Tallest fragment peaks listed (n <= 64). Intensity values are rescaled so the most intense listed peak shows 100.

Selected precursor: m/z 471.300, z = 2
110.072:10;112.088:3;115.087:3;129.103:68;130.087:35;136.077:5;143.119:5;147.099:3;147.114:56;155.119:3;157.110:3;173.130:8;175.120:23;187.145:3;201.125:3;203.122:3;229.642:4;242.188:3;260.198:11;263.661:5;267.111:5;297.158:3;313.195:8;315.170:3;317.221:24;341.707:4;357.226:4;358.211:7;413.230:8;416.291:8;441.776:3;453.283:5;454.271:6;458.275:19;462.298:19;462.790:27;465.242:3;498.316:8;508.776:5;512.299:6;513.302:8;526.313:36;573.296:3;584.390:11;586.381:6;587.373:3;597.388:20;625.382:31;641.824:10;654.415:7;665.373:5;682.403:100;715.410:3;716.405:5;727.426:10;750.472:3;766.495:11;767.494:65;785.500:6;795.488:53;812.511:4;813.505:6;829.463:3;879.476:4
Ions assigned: y1 +K at 147.114, y2 +L at 260.198, y3 +G at 317.221, y4 +V at 416.291, y8 at 785.500, b4 at 413.230, b5 +L at 526.313, b5(2+) at 263.661, b6 +V at 625.382, b6(2+) at 313.195, b7 +G at 682.403, b7(2+) at 341.707, b8 +L at 795.488, y1-H2O at 129.103, y1-NH3 at 130.087, y2-H2O at 242.188, b7-NH3 at 665.373, a5 at 498.316, a6 at 597.388, a8 at 767.494, precursor-H2O(2+) at 462.298, precursor-NH3(2+) at 462.790, immonium R-NH3 at 112.088
Possible peptides:
  RAQGLVGLK (confident)
Formula: C41H76N14O11 | Bonds covered: 6 of 8 | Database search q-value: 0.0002

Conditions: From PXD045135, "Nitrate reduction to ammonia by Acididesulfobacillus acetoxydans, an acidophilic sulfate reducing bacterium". The sample under study is from Acididesulfobacillus acetoxydans. The sample: strain: DSM 29876; material: cells; medium: anoxic basal medium with glycerol and yeast extract; time: mid-exponential phase; treatment: nitrate as electron acceptor (20 mM nitrate). The protease used was trypsin. MS instrument: Orbitrap Exploris 480 | fragmentation: HCD.